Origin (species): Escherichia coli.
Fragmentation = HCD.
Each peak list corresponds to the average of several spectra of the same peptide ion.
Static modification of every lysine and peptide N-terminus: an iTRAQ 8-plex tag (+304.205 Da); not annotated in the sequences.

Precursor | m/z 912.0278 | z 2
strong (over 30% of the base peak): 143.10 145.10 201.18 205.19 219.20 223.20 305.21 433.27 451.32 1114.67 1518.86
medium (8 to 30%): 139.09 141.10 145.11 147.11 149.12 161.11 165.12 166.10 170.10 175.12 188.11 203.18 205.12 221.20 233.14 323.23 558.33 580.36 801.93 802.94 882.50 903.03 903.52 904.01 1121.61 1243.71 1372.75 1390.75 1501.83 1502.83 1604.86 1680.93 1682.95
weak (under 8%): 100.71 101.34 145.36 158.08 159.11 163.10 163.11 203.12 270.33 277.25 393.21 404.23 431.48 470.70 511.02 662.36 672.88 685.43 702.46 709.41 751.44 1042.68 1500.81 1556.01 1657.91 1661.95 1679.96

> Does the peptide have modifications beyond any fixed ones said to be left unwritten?
Nope.

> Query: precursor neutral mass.
That works out to 1822.041 Da: (m/z − 1.00728) × 2.

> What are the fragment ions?
y1 +K (451.32), y2 +E (580.36), y3 +E (709.41), y7 (1121.61), y9 +IR (1390.75), b1 +Q (433.27), b3 +IR (702.46), b7 (1114.67), b8 +E (1243.71), b9 +E (1372.75), b3-NH3 (685.43), parent-H2O²⁺ (903.03), parent-NH3²⁺ (903.52), tag ion (305.21), parent-NH3²⁺ 13C (904.01)

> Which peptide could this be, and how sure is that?
QIRPLSDEEK (99%)